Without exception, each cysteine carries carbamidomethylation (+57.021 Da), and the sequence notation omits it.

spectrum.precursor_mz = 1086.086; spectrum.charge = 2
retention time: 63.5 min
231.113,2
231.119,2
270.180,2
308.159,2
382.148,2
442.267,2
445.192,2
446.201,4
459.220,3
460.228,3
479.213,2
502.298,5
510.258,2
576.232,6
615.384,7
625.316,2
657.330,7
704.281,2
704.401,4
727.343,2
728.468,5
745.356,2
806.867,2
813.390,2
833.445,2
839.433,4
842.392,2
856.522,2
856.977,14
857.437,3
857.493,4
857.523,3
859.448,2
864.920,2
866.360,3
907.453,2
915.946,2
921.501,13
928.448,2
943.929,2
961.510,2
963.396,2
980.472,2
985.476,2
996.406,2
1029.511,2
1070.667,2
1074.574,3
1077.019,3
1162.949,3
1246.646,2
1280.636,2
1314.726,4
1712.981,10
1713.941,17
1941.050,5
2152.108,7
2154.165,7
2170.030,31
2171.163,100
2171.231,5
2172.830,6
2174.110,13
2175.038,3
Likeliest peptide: VMVEPTSIDETIQILNQIK
Match confidence: secure, 99%
Monoisotopic mass: 2170.1555 Da
Intensity explained: 48%
From protein: ATP-dependent Clp protease ATP-binding subunit (D1631_03040, A0A3M7LEQ3)
Residues: 359-377
Taxon: Chryseobacterium nematophagum
Precursor neutral mass: 2170.157 Da
Order not fixed by the main ion series: V1-M2, P5-T6, S7-I8, D9-E10, T11-I12, N16-K19
Identified fragments: {"b2": 231.119, "internal SIDE": 445.192, "b4": 459.220, "y4": 502.298, "y5": 615.384, "b6": 657.330, "y6": 728.468, "b8-H2O": 839.433, "y7": 856.522, "y15²⁺": 856.977, "b8": 857.437, "y16²⁺": 921.501, "y9": 1070.667, "y11": 1314.726, "y17": 1941.050, "p": 2171.163}

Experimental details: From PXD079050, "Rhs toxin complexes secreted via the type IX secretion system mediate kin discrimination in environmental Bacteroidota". The sample was obtained from Chryseobacterium nematophagum. Sample conditions: material: culture supernatant (secreted proteins); time: overnight culture; extract: TCA precipitation. Cleaved with trypsin. Instrument of acquisition: timsTOF HT.